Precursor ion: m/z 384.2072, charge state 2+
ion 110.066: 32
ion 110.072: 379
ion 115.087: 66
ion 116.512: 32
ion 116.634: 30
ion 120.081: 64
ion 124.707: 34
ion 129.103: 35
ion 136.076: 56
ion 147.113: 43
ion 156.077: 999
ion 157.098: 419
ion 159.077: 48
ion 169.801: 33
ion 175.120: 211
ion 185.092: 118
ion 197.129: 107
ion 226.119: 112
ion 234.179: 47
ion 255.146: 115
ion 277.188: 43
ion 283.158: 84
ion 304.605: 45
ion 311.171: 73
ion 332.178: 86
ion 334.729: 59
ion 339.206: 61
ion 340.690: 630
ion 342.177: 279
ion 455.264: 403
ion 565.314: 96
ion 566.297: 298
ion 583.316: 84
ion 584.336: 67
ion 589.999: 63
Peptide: SPQLSVH (prob. 0.99)
Elemental formula: C33H54N10O11 | Explained intensity: 77% | Backbone bonds with an ion: 6 of 6 | Residues the ladder does not order: none
Fragment annotation: 110.072 is immonium H | 156.077 is y1 | 157.098 is a2 | 185.092 is b2 | 226.119 is int. PQ | 255.146 is y2 | 283.158 is y5-H2O²⁺ | 332.178 is y6-NH3²⁺ | 340.690 is y6²⁺ | 342.177 is y3 | 455.264 is y4 | 565.314 is y5-H2O | 566.297 is y5-NH3 | 583.316 is y5

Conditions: Sample organism: Homo sapiens. The technique used to fragment the peptides was HCD.